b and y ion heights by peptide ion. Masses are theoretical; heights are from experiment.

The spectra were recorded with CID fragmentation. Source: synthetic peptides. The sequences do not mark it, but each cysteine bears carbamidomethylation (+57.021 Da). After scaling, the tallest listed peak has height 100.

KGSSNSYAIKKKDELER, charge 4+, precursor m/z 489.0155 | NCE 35
    175.119:2 [y1]
    331.161:3 [y5++]
    349.205:2 [y8+++]
    386.900:6 [y9+++]
    395.209:4 [y6++]
    410.579:9 [y10+++]
    417.246:4 [y3]
    431.582:7 [b12+++]
    459.256:7 [y7++]
    464.933:4 [y11+++]
    469.925:7 [b13+++]
    474.231:2 [b5]
    512.939:2 [b14+++]
    523.304:14 [y8++]
    531.958:1 [y13+++]
    546.288:9 [y4]
    550.633:1 [b15+++]
    561.263:14 [b6]
    579.846:13 [y9++]
    582.822:3 [b11++]
    589.979:11 [y15+++]
    593.648:4 [b16+++]
    608.987:100 [y16+++]
    615.364:35 [y10++]
    661.315:8 [y5]
    696.896:13 [y11++]
    724.326:3 [b7]
    740.412:6 [y12++]
    789.410:4 [y6]
    795.363:2 [b8]
    797.433:4 [y13++]
    840.949:4 [y14++]
    917.505:2 [y7]

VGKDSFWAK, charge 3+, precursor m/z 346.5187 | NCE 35
    147.113:2 [y1]
    200.613:1 [b4++]
    202.618:2 [y3++]
    218.150:3 [y2]
    276.152:1 [y4++]
    317.663:6 [b6++]
    404.229:17 [y3]
    410.703:3 [b7++]
    441.229:4 [y7++]
    446.222:1 [b8++]
    469.740:100 [y8++]
    634.320:1 [b6]
    753.357:1 [y6]

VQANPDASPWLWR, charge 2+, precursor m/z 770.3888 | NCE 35
    228.134:6 [b2]
    299.171:5 [b3]
    361.198:8 [y2]
    413.214:21 [b4]
    422.727:1 [y6++]
    458.245:2 [y7++]
    474.282:7 [y3]
    510.267:3 [b5]
    564.285:11 [y9++]
    621.307:5 [y10++]
    625.294:9 [b6]
    656.825:10 [y11++]
    660.362:5 [y4]
    696.331:14 [b7]
    720.855:11 [y12++]
    757.414:46 [y5]
    783.363:8 [b8]
    844.446:31 [y6]
    880.416:3 [b9]
    915.484:12 [y7]
    1030.510:6 [y8]
    1066.495:5 [b10]
    1127.563:100 [y9]
    1179.579:9 [b11]
    1241.606:17 [y10]
    1312.643:34 [y11]
    1365.659:5 [b12]

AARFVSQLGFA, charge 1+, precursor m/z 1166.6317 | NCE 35
    446.251:2 [b4]
    545.319:3 [b5]
    632.352:5 [b6]
    760.410:15 [b7]
    868.456:3 [y8]
    873.494:11 [b8]
    930.516:9 [b9]
    1024.557:12 [y9]
    1077.584:29 [b10]
    1095.595:100 [y10]

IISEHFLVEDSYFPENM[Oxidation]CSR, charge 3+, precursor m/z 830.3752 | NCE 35
    422.182:3 [y3]
    455.181:42 [y7++]
    528.716:23 [y8++]
    569.217:3 [y4]
    580.309:1 [b5]
    592.303:2 [b10++]
    610.247:3 [y9++]
    635.819:6 [b11++]
    653.763:2 [y10++]
    683.260:9 [y5]
    711.277:3 [y11++]
    717.351:14 [b12++]
    727.377:6 [b6]
    775.798:5 [y12++]
    790.885:61 [b13++]
    812.303:18 [y6]
    840.461:3 [b7]
    909.355:100 [y7]
    939.530:5 [b8]
    955.408:1 [y15++]
    960.954:1 [b16++]
    1034.472:4 [b17++]
    1056.424:24 [y8]
    1068.572:3 [b9]
    1088.459:1 [y17++]
    1114.487:1 [b18++]
    1131.975:4 [y18++]
    1158.003:2 [b19++]
    1183.599:2 [b10]
    1219.487:2 [y9]
    1270.631:4 [b11]
    1433.695:9 [b12]
    1580.763:14 [b13]

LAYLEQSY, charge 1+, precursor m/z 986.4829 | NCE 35
    348.192:11 [b3]
    397.172:9 [y3]
    461.276:10 [b4]
    526.214:10 [y4]
    590.318:38 [b5]
    639.298:15 [y5]
    718.377:75 [b6]
    802.362:37 [y6]
    805.409:100 [b7]

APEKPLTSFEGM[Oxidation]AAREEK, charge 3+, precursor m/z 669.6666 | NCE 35
    276.155:6 [y2]
    298.140:5 [b3]
    426.235:6 [b4]
    454.219:4 [y8++]
    486.263:2 [b9++]
    518.740:2 [y9++]
    523.287:2 [b5]
    550.785:2 [b10++]
    561.299:4 [y4]
    579.295:2 [b11++]
    592.274:2 [y10++]
    632.336:4 [y5]
    635.790:2 [y11++]
    636.372:5 [b6]
    652.813:12 [b12++]
    686.314:5 [y12++]
    688.332:7 [b13++]
    703.373:4 [y6]
    737.419:2 [b7]
    742.856:4 [y13++]
    791.383:100 [y14++]
    801.901:2 [b15++]
    824.451:4 [b8]
    850.409:2 [y7]
    855.430:36 [y15++]
    866.422:33 [b16++]
    907.430:5 [y8]
    919.951:23 [y16++]
    930.943:14 [b17++]
    968.478:4 [y17++]
    971.520:2 [b9]
    1036.473:1 [y9]
    1100.562:2 [b10]

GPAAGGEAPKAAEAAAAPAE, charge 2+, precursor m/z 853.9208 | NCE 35
    316.150:33 [y3]
    387.187:8 [y4]
    458.225:1 [y5]
    529.262:1 [y6]
    540.241:2 [b7]
    600.299:1 [y7]
    611.278:5 [b8]
    625.312:4 [b15++]
    660.831:14 [b16++]
    696.349:31 [b17++]
    708.331:1 [b9]
    744.876:7 [b18++]
    780.394:11 [b19++]
    836.426:3 [b10]
    907.463:2 [b11]
    978.500:3 [b12]
    1096.563:9 [y12]
    1107.543:4 [b13]
    1167.600:3 [y13]
    1178.580:4 [b14]
    1249.617:10 [b15]
    1320.654:19 [b16]
    1391.691:100 [b17]
    1410.686:1 [y16]

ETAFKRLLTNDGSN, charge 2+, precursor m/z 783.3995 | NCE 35
    449.203:2 [b4]
    506.184:3 [y5]
    559.302:2 [y10++]
    577.298:2 [b5]
    587.833:2 [b10++]
    607.232:11 [y6]
    632.836:5 [y11++]
    645.346:100 [b11++]
    668.354:11 [y12++]
    673.857:4 [b12++]
    717.373:19 [b13++]
    718.878:13 [y13++]
    720.316:5 [y7]
    733.399:10 [b6]
    833.400:2 [y8]
    846.483:9 [b7]
    959.567:28 [b8]
    989.501:9 [y9]
    1060.615:3 [b9]
    1117.596:3 [y10]
    1174.658:4 [b10]
    1264.664:2 [y11]
    1289.685:2 [b11]

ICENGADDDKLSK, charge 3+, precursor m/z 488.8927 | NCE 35
    234.145:1 [y2]
    238.166:1 [y4++]
    274.122:12 [b2]
    295.679:5 [y5++]
    347.229:2 [y3]
    353.193:4 [y6++]
    403.165:2 [b3]
    410.706:4 [y7++]
    446.225:2 [y8++]
    474.735:4 [y9++]
    475.324:3 [y4]
    531.757:11 [y10++]
    574.229:4 [b5]
    590.351:3 [y5]
    596.278:49 [y11++]
    645.266:1 [b6]
    676.293:100 [y12++]
    705.378:3 [y6]
    820.405:4 [y7]
    875.320:1 [b8]